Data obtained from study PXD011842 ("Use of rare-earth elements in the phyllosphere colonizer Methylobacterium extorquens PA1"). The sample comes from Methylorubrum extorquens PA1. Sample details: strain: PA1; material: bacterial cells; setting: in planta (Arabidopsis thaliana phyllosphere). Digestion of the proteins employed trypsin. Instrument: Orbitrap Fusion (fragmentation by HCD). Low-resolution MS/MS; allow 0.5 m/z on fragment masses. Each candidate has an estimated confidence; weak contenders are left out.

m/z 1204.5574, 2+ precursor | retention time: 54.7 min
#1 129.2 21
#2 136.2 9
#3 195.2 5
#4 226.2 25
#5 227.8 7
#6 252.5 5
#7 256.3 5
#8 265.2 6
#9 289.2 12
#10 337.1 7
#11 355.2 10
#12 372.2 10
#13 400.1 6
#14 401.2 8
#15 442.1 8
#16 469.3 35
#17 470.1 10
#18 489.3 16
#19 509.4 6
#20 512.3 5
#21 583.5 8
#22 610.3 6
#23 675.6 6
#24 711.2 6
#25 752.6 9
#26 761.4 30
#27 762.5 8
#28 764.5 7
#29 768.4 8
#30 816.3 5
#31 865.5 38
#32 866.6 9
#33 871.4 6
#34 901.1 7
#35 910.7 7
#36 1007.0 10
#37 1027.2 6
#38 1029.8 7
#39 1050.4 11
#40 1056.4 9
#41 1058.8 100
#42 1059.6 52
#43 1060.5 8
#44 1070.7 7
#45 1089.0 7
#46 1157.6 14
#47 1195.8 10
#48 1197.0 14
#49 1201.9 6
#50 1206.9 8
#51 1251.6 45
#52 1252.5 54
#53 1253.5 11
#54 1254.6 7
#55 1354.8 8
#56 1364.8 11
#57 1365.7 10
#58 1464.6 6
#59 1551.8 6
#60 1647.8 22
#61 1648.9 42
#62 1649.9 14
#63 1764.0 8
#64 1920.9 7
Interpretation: YEPKQDPSVIPVMC(cam)C(cam)DTVNR
How sure: good, 90%
Modifications: carbamidomethylation on C14 and carbamidomethylation on C15; Calculated mass: 2407.0970 Da; Matched intensity: 33%; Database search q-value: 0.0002; Residues the ladder does not order: Y1-E2, P3-D6, P7-V9, P11-C14, C15-D16, T17-V18, N19-R20
Interpreted peaks:
ion	m/z
y2	289.2
y4	489.3
y6	764.5
y10	1251.6
y11	1364.8
y14	1647.8
y18^2+	1058.8
b6	761.4
b10	1157.6
b3-H2O	372.2
a2	265.2
precursor-H2O^2+	1195.8
b6 M+1	762.5
y11 M+1	1365.7